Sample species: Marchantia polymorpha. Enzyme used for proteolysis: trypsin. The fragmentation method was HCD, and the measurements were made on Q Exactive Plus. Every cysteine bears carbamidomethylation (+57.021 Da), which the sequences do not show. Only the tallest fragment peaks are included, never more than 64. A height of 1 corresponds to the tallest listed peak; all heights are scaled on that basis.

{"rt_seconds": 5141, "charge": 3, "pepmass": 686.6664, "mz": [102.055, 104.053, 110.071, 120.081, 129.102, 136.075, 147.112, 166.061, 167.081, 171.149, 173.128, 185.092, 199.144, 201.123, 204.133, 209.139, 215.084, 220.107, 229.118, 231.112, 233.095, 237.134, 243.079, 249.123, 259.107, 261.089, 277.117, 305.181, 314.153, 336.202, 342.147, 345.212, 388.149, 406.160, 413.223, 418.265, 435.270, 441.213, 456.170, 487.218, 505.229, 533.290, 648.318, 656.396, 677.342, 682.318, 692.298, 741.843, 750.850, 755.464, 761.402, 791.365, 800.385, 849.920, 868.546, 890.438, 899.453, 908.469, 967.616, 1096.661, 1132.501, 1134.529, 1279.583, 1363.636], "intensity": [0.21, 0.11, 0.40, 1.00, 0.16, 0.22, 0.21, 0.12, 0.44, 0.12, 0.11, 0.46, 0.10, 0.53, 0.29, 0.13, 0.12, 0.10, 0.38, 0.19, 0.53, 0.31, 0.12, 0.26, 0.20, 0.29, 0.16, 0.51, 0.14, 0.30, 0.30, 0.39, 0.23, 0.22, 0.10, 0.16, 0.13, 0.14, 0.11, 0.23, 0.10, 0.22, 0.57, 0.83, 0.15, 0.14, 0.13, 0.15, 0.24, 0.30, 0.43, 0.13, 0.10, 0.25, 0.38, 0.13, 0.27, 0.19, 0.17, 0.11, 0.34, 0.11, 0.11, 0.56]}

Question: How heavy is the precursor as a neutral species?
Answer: 2056.977 Da [(m/z − 1.00728) × 3].

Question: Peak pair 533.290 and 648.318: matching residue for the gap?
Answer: The interval measures 115.028 and matches aspartate (D), residue mass 115.027.

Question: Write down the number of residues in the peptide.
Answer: Peptide length = 18 residues.

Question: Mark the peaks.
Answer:
102.06 → a1+
104.05 → M immonium
110.07 → H immonium
120.08 → F immonium
129.10 → y1-H2O+
147.11 → y1+
171.15 → internal VV-CO
199.14 → internal VV
201.12 → y4-NH3++
204.13 → y2+
209.14 → internal VH-CO
229.12 → internal LD
233.10 → a2+
237.13 → internal VH
243.08 → b2-H2O+
261.09 → b2+
305.18 → y3+
336.20 → internal VVH
342.15 → b3-H2O+
418.27 → y4+
435.27 → internal VVVH
441.21 → b4-H2O+
456.17 → internal PDQD
533.29 → y5+
648.32 → y6+
677.34 → b6-H2O+
682.32 → y12++
741.84 → y13-H2O++
750.85 → y13++
761.40 → y7+
800.39 → y14++
849.92 → y15++
899.45 → y16++
908.47 → y8+
1132.50 → b10-H2O+
1134.53 → y10-NH3+
1279.58 → b11-H2O+
1363.64 → y12+

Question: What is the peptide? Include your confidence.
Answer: EMVVVHPDQDFLDDITGK - 99%